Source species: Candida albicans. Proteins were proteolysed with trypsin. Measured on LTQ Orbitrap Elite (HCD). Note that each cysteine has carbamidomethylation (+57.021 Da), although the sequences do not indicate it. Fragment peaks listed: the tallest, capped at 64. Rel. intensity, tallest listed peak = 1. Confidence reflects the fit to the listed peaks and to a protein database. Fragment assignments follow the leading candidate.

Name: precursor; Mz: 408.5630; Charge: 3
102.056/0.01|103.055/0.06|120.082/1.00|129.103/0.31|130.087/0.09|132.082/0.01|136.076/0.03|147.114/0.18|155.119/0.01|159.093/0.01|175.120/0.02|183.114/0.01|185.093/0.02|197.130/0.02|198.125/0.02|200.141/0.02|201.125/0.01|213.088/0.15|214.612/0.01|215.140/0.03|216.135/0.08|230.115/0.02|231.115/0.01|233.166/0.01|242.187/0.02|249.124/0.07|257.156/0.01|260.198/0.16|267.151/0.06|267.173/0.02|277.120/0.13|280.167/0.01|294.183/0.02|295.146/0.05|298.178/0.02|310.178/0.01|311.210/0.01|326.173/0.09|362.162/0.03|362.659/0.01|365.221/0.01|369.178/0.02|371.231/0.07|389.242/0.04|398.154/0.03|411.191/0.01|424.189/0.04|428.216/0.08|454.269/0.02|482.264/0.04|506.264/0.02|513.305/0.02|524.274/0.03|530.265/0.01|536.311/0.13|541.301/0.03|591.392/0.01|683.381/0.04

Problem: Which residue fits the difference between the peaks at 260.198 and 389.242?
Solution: Gap: 129.044 | Match: glutamate (E) | Residue mass: 129.043

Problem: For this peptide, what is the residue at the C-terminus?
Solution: K = lysine.

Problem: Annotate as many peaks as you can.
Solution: 147.114 = y1 +K; 260.198 = y2 +I; 389.242 = y3 +E; 536.311 = y4 +F; 683.381 = y5 +F; 216.135 = b2 +SK; 428.216 = b4 +PD; 214.612 = b4^2; 541.301 = b5 +I; 129.103 = y1-H2O; 130.087 = y1-NH3; 242.187 = y2-H2O; 371.231 = y3-H2O; 198.125 = b2-H2O; 411.191 = b4-NH3; 524.274 = b5-NH3; 513.305 = a5; 185.093 = internal-PD-CO; 213.088 = internal-PD; 249.124 = internal-FE-CO; 267.151 = internal-FF-CO; 277.120 = internal-FE; 295.146 = internal-FF; 326.173 = internal-PDI; 424.189 = internal-FFE; 454.269 = internal-KPDI; 102.056 = immonium E; 120.082 = immonium F

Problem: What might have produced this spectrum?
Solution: SKPDIFFEIK, probability 0.99

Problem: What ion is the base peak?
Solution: m/z 120.082, ion immonium F, the immonium ion of phenylalanine.

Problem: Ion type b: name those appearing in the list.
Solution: b2, b4 and b5.

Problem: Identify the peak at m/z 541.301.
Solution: Ion b5 is the peak at m/z 541.301: the first 5 residues (SKPDI), charge 1+.

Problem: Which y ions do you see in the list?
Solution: y1, y2, y3, y4 and y5.